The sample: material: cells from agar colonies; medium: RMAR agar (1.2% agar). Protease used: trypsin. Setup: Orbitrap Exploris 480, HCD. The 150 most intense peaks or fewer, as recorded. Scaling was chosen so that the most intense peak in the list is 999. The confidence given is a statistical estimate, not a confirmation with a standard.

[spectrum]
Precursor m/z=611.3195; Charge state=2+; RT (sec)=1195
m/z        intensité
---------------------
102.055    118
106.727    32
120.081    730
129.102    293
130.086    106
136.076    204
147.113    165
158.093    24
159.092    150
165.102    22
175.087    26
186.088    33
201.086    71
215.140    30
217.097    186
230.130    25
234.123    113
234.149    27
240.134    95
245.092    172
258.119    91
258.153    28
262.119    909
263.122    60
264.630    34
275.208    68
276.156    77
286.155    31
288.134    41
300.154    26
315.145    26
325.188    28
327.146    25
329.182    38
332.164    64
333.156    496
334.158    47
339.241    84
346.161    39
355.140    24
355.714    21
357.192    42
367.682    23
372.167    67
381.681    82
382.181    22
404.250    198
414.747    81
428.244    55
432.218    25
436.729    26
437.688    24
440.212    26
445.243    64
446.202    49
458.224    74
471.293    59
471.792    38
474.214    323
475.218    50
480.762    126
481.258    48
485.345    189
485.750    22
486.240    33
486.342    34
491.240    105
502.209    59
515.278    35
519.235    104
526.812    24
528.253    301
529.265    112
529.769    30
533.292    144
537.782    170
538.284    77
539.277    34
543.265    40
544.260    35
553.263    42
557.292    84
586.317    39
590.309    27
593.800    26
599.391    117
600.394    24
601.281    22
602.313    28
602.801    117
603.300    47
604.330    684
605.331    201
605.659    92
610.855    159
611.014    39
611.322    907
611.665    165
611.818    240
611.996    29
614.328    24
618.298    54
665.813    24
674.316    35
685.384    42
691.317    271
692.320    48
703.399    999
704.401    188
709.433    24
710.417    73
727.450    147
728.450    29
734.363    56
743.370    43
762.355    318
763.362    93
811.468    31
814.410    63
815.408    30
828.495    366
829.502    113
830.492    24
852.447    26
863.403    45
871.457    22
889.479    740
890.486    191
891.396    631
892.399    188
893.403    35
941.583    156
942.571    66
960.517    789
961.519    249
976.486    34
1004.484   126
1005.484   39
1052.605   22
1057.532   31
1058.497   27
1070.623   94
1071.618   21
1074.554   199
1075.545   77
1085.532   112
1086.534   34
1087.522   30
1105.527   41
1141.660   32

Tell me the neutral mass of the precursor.
1220.624 Da, i.e. (m/z − 1.00728) × 2.

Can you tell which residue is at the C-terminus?
K, lysine.

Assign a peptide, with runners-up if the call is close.
FNAWVAEKEK 0.99

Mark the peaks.
102.055 (immonium E), 120.081 (immonium F), 129.102 (y1-H2O), 130.086 (y1-NH3), 147.113 (y1), 158.093 (int(NA-CO)), 159.092 (immonium W), 186.088 (int(NA)), 201.086 (int(AE)), 234.123 (a2), 245.092 (b2-NH3), 262.119 (b2), 263.122 (b2 iso1), 276.156 (y2), 286.155 (int(WV)), 300.154 (int(VAE)), 315.145 (b3-H2O), 329.182 (int(AEK)), 333.156 (b3), 334.158 (b3 iso1), 357.192 (int(AWV)), 372.167 (int(NAW)), 404.250 (y3), 436.729 (y7-NH3 2+), 445.243 (y7 2+), 458.224 (int(AEKE)), 480.762 (y8 2+), 491.240 (a4), 502.209 (b4-NH3), 515.278 (y4-H2O), 519.235 (b4), 533.292 (y4), 537.782 (y9 2+), 538.284 (y9 2+ iso1), 586.317 (y5-H2O), 590.309 (a5), 601.281 (b5-NH3), 602.313 (parent-H2O 2+), 602.801 (parent-NH3 2+), 603.300 (parent-NH3 2+ iso1), 604.330 (y5), 605.331 (y5 iso1), 618.298 (b5), 685.384 (y6-H2O), 703.399 (y6), 704.401 (y6 iso1), 889.479 (y7), 890.486 (y7 iso1), 960.517 (y8), 961.519 (y8 iso1), 1057.532 (y9-NH3), 1058.497 (b9-NH3), 1074.554 (y9)
Likely also present: NRQEYAELTQNPLKK (3+, m/z 611.33): 275.208 (y2), 485.345 (y4), 528.253 (b4), 599.391 (y5), 691.317 (b5), 727.450 (y6), 762.355 (b6), 828.495 (y7), 891.396 (b7), 941.583 (y8), 1004.484 (b8), 1070.623 (y9), 1105.527 (b9), 1141.660 (y10)